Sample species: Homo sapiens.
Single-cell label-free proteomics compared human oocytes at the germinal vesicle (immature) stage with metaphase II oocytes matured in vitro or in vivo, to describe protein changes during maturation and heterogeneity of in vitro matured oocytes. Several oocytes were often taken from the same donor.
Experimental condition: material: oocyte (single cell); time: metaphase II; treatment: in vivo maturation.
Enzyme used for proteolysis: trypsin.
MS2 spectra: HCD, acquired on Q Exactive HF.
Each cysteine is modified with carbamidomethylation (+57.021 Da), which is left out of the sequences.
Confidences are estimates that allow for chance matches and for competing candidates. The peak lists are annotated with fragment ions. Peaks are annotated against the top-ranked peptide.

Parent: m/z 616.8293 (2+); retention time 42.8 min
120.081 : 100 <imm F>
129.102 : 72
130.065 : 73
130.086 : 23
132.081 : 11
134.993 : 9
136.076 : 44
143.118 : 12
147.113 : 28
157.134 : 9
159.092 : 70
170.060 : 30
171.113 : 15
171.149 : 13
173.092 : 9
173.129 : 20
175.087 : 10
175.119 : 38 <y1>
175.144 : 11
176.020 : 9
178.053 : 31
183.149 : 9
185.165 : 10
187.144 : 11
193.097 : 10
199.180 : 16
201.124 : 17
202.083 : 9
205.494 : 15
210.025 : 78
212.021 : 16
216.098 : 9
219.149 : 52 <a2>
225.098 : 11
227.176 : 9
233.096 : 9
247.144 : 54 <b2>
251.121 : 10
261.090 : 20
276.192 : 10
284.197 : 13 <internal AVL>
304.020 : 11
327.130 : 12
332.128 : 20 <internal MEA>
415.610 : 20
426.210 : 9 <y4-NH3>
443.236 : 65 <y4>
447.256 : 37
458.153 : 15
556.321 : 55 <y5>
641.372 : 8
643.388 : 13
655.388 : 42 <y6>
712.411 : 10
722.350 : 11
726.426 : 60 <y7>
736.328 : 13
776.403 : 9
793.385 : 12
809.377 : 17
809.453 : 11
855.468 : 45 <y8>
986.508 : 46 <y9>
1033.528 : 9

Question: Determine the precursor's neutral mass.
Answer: Applying (m/z − 1.00728) × 2 yields 1231.644 Da.

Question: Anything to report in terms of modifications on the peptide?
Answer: Nope.

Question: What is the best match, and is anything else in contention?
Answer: VFMEAVLPNGR (0.99)

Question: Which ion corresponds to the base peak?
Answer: The peak at m/z 120.081 is assigned to imm F, which represents the immonium ion of phenylalanine.